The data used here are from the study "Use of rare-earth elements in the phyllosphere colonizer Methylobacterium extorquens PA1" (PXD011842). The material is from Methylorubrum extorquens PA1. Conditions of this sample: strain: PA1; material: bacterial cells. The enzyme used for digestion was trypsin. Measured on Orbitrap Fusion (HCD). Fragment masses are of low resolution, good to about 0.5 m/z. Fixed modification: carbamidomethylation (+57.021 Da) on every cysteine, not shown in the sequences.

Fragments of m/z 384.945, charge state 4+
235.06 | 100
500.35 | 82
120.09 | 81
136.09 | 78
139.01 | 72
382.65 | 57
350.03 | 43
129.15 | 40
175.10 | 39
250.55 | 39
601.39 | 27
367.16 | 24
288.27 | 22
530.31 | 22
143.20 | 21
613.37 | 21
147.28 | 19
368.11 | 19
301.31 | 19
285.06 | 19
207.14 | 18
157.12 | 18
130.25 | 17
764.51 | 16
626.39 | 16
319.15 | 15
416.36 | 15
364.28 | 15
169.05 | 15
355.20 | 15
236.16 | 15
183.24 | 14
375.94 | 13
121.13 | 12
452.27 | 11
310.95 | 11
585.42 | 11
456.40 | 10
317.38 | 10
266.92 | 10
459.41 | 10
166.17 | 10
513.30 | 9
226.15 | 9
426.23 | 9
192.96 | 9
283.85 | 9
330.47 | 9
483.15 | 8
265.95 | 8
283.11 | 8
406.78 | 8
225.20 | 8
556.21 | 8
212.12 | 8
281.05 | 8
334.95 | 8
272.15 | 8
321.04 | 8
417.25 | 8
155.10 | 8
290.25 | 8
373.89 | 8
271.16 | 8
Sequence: PHFEDFYANKLR (0.99)
Matched intensity: 42% | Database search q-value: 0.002 | Species: Methylorubrum extorquens | Residues the ladder does not order: P1-H2, F3-D5
Peak labels: 235.06 = b2, 120.09 = imm. F, 136.09 = imm. Y, 382.65 = y6++, 175.10 = y1, 601.39 = y5, 288.27 = y2, 530.31 = y4, 207.14 = a2, 157.12 = y1-H2O, 764.51 = y6, 626.39 = b5, 416.36 = y3, 364.28 = b3-H2O, 456.40 = y7++, 373.89 = y6-H2O++, 271.16 = y2-NH3